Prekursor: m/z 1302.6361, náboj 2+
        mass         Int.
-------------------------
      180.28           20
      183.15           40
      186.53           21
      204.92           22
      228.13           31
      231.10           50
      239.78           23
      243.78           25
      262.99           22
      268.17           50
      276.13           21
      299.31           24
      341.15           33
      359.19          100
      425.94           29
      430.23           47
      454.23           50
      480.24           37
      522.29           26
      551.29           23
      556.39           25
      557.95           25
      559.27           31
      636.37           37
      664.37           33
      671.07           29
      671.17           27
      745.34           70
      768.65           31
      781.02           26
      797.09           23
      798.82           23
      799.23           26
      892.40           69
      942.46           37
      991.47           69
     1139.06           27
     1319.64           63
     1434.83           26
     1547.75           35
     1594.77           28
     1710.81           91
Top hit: TEPIGPDALYDISQIVFGEEAPDK
Match confidence: 90%
Could also be: none
Mods: none | Mass error: -2.5 ppm | Matched intensity: 50% | Source protein: arsenite-transporting ATPase (CT0348, Q8KFH8) | Location: 300-323 | Species: Chlorobaculum tepidum | Measured neutral mass: 2603.258 Da
Peaks accounted for: y3 (359.19); y4 (430.23); y5 (559.27); y7 (745.34); y8 (892.40); y9 (991.47); y12 (1319.64); y14 (1547.75); y15 (1710.81); y21++ (1139.06); b2 (231.10); b5-H2O (480.24); internal PIG (268.17); internal GPDA (341.15)

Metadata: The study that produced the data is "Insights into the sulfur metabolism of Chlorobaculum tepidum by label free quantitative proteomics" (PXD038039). Derived from Chlorobaculum tepidum TLS. Sample details: material: whole cell lysate; time: 20 hours post incubation. The sample was digested using trypsin. Fragmentation by HCD.